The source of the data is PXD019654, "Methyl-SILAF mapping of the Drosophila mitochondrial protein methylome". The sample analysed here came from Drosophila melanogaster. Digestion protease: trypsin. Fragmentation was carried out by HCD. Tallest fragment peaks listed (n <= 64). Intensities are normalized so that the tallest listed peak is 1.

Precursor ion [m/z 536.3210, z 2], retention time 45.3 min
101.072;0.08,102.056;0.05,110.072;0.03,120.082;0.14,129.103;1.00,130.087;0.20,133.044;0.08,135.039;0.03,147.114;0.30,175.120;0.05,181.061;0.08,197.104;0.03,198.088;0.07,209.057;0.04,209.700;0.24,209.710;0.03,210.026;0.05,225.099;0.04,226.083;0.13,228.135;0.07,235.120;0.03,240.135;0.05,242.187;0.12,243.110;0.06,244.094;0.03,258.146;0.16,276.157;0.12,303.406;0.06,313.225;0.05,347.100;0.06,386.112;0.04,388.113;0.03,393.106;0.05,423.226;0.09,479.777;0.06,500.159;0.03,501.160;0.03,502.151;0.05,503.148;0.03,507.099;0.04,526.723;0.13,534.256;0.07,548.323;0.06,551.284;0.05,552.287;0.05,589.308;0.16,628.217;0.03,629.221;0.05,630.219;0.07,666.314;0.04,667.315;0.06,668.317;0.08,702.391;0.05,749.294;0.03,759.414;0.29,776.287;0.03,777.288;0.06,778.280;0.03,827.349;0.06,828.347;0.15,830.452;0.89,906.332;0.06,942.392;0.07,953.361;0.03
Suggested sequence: LKAGISQQAR [0.99]
Mods: none; Molecular formula: C45H82N16O14; Monoisotopic mass: 1070.6196 Da; Backbone bonds with an ion: 6 of 9; Measured neutral mass: 1070.627 Da; Residues whose order the peaks leave open: S6-A9
Peak identities: 175.120 -> y1 +R, 589.308 -> y5, 702.391 -> y6 +I, 759.414 -> y7 +G, 830.452 -> y8 +A, 479.777 -> y9(2+) +K, 242.187 -> b2 +LK, 313.225 -> b3 +A, 240.135 -> GIS-H2O internal, 258.146 -> GIS internal, 101.072 -> Imm-Q